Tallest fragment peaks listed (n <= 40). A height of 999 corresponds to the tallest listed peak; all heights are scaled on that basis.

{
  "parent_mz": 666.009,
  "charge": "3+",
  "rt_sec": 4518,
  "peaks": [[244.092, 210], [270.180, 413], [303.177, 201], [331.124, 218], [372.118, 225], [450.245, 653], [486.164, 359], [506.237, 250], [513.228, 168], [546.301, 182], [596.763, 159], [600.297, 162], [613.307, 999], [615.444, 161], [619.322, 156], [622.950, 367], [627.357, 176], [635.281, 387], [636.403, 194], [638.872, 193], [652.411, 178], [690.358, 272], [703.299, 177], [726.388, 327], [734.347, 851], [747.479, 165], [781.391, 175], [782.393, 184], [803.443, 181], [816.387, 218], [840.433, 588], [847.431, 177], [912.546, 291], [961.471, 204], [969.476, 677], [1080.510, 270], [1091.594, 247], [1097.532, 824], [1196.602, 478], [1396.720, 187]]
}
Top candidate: [+43.0058]-ILSNESLVQENLYFQR
Match probability: 99%
Modifications: carbamylation on the N-terminus | Calculated mass: 1995.0062 Da | Intensity explained: 50% | Protein: Protein-arginine deiminase type-2 (PADI2, Q9Y2J8) | Protein positions: 531-546
Fragment annotation: 613.31 y4, 1097.53 y8, 969.48 y7, 450.25 y3, 840.43 y6, 1196.60 y9, 270.18 b2, 726.39 y5, 1080.51 y8-NH3, 331.12 int SNE, 244.09 int NE, 303.18 y2, 1396.72 y11, 600.30 b5

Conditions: The origin of the sample is Homo sapiens. Recorded for this sample: strain: BT-474; material: cultured breast cancer cells; extract: full proteome, hydrophilic strong anion exchange fractionation; fraction: 13. Peptides were produced with trypsin as the protease. Fragmentation by HCD.